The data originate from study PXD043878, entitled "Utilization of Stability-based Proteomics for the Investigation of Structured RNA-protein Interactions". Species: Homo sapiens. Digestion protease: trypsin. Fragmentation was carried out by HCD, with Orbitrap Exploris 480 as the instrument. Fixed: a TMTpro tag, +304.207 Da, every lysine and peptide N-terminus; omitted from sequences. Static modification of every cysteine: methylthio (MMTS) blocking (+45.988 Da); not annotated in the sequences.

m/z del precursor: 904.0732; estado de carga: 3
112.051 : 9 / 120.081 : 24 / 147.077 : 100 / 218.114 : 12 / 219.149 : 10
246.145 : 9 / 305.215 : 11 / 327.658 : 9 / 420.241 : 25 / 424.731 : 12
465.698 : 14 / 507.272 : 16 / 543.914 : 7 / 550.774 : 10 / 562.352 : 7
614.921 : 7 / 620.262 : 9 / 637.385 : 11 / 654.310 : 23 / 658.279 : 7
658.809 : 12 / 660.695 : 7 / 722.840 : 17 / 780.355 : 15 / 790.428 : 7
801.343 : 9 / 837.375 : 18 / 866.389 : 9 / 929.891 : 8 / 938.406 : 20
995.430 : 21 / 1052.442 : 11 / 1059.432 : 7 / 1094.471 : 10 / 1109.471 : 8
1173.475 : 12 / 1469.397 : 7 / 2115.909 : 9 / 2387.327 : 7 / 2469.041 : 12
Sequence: DQGSRHDSEQDNSDNNTIFVQ
Conf.: firm, 99%
Also possible: nothing close
Mods: only the fixed ones; Molecular formula: C103[13C]7H169N33[15N]2O45; Calculated mass: 2709.2187 Da; Error: -7.7 ppm; Bonds covered: 12 of 20; Taxon: Homo sapiens; Specificity: one end was not made by the enzyme; Order not fixed by the main ion series: Q2-R5, H6-D7, S8-E9, S13-D14, T17-F19
What each peak is:
- 120.081: immonium F
- 147.077: y(1)
- 246.145: y(2)
- 305.215: whole tag
- 420.241: b(1)
- 424.731: b(5)²⁺
- 550.774: b(7)²⁺
- 658.809: b(9)²⁺
- 722.840: b(10)²⁺
- 780.355: b(11)²⁺
- 837.375: b(12)²⁺
- 929.891: b(14)-NH3²⁺
- 938.406: b(14)²⁺
- 995.430: b(15)²⁺
- 1052.442: b(16)²⁺